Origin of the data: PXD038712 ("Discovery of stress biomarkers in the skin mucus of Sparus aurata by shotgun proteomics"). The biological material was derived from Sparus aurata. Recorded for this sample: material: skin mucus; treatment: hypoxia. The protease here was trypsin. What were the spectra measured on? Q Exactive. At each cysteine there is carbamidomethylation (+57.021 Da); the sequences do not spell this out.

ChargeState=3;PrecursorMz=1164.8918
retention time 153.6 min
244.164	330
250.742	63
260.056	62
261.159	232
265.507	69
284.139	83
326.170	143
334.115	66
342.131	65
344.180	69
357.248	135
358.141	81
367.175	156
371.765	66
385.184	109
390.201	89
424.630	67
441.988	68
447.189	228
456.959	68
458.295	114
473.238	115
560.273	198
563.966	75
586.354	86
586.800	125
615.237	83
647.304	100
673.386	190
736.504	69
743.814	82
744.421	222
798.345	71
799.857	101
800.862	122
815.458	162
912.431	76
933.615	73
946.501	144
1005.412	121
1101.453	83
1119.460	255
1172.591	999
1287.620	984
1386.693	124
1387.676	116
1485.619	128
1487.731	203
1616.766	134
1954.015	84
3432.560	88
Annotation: 244.164 (y2), 261.159 (int. IF), 284.139 (int. PW), 326.170 (int. LET-H2O), 342.131 (int. DPE), 344.180 (int. LET), 357.248 (y3), 358.141 (int. PEM), 367.175 (int. PWT-H2O), 385.184 (int. PWT), 390.201 (int. FLE), 447.189 (b4), 458.295 (y4), 473.238 (int. MIDL), 560.273 (b5), 586.354 (y6), 586.800 (y12^2), 647.304 (b6), 673.386 (y7), 744.421 (y8), 815.458 (y9), 946.501 (y10), 1005.412 (b9), 1101.453 (b10-H2O), 1119.460 (b10), 1172.591 (y12), 1287.620 (y13), 1386.693 (y14), 1485.619 (b13-H2O), 1487.731 (y15), 1616.766 (y16)
Assignment: SMIDLSDNENPWTIFLETVDPEMAASGATLPK
Reliability: firm, 99%
Monoisotopic mass: 3491.6476 Da; Bonds covered: 18 of 31; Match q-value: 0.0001; Protein: Ubiquitin carboxyl-terminal hydrolase 7 (USP7, A0A671XK44); Taxon: Sparus aurata; Precursor neutral mass: 3491.654 Da